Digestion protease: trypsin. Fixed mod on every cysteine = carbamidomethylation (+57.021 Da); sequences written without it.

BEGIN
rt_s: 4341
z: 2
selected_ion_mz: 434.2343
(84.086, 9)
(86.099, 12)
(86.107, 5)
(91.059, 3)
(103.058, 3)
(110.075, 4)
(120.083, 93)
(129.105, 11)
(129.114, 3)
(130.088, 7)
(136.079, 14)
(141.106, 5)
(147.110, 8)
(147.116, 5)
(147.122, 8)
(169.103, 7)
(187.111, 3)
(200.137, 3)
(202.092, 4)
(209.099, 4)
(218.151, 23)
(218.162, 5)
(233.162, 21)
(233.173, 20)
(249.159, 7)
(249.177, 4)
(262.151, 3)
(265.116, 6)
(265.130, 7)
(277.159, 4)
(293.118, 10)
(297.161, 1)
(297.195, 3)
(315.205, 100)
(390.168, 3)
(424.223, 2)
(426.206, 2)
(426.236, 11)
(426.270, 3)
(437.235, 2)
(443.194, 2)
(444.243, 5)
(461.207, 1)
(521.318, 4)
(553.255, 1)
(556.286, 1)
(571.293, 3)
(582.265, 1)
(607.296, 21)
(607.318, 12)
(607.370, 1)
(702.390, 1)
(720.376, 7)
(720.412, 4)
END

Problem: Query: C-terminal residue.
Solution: Lysine, K.

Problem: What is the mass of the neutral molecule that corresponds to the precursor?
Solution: Mass (neutral) 866.454 Da, computed as (m/z − 1.00728) × 2.

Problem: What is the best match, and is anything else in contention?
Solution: FLYEPAK (prob. 90%)

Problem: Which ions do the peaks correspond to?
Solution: y3+ = 315.205; imm. F = 120.083; y2+ = 218.151; a2+ = 233.162; imm. L/I = 86.099; y5+ = 607.318; y4-H2O+ = 426.236; y1-NH3+ = 130.088; y4+ = 444.243; y3-H2O+ = 297.195; internal-YEP = 390.168; b3+ = 424.223; y6-H2O+ = 702.390; internal-YEPA = 461.207; b4+ = 553.255

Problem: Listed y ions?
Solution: y2, y3, y4 and y5.

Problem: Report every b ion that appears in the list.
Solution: b3 and b4.

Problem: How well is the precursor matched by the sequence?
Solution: m/z (calc) = 434.2342; error = +0.3 ppm.

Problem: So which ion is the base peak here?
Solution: m/z 315.205 is due to y3+, that is, the last 3 residues (PAK), charge 1+.